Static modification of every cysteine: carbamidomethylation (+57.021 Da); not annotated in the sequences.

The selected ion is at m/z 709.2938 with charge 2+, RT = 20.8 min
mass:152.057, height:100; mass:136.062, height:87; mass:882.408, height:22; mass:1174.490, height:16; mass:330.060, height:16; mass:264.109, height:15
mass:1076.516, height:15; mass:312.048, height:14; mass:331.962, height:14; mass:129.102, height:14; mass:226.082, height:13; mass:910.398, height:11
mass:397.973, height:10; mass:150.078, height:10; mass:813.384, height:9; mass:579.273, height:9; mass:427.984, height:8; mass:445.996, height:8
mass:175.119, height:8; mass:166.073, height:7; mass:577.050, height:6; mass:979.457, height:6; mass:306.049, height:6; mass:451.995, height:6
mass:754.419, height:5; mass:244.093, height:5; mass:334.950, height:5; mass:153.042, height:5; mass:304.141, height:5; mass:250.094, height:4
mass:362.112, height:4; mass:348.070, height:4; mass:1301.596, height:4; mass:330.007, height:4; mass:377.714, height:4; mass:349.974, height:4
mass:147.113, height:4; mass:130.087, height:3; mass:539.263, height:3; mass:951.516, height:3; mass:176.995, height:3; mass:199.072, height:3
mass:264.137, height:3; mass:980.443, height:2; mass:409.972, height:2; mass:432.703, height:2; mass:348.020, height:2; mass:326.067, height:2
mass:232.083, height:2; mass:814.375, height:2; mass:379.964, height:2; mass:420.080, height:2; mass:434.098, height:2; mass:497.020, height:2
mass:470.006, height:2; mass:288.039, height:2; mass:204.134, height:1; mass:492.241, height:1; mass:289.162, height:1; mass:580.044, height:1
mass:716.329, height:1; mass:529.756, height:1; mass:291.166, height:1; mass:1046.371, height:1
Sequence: ENPPS[Phospho]PHSNSSGK (near certain, 99%)
Modifications: phosphorylation on S5
Elemental formula: C54H85N18O25P
Calculated mass: 1416.5671 Da
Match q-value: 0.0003
Protein's organism: Mus musculus
Neutral mass: 1416.573 Da
Order not fixed by the main ion series: E1-N2, P3-S5, N9-S10
Peak assignments: 882.41 [y9-H3PO4], 1174.49 [y11], 1076.52 [y11-H3PO4], 129.10 [y1-H2O], 226.08 [b2-H2O], 813.38 [y8], 579.27 [y6], 979.46 [y10-H3PO4], 244.09 [b2], 362.11 [PPS[Phospho] internal], 147.11 [y1], 130.09 [y1-NH3], 204.13 [y2], 492.24 [y5], 716.33 [y7], 291.17 [y3]

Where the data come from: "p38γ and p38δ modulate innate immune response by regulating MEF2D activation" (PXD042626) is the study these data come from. Organism(s): Mus musculus. Peritoneal macrophage lysate (0.5 mg) reduced with TCEP, alkylated with chloroacetamide, trypsin digested; TiO2 phosphopeptide enrichment, HLB desalting; nano reversed-phase LC 240-min gradient, Q Exactive, top-12 data-dependent HCD; PEAKS search. Protease: trypsin. Instrument | Q Exactive HF.